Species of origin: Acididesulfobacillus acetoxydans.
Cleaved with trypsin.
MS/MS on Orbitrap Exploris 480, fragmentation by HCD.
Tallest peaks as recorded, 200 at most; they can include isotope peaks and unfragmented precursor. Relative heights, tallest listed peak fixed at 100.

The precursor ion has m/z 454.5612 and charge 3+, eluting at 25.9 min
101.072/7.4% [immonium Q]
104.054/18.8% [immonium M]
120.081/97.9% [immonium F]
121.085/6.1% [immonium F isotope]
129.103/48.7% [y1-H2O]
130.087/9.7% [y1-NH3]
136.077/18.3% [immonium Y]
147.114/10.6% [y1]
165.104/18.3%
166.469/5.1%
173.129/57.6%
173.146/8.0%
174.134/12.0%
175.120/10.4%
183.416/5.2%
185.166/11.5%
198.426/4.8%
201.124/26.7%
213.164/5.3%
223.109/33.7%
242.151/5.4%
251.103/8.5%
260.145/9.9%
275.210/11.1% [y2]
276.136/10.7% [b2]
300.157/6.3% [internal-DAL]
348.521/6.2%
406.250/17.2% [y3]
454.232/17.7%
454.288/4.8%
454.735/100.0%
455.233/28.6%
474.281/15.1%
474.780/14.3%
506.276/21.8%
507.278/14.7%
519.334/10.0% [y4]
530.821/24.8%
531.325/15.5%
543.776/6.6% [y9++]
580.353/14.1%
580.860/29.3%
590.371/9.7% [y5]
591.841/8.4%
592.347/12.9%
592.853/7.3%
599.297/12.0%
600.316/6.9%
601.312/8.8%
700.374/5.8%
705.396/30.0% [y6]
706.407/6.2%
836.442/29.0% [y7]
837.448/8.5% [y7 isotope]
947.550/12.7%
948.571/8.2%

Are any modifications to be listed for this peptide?
Nope.

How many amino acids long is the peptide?
It contains 11 residues.

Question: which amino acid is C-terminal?
That is lysine (K).

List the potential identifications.
1. FQSYMDALMKK, confident

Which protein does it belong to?
peptidylprolyl isomerase (DEACI_0531, A0A8S0XV02), residues 289 to 299; it is shared, with other genes numbering 1.

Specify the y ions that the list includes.
y1, y2, y3, y4, y5, y6, y7 and y9.

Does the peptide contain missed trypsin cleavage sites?
It contains 1, located after K10.

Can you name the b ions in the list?
b2.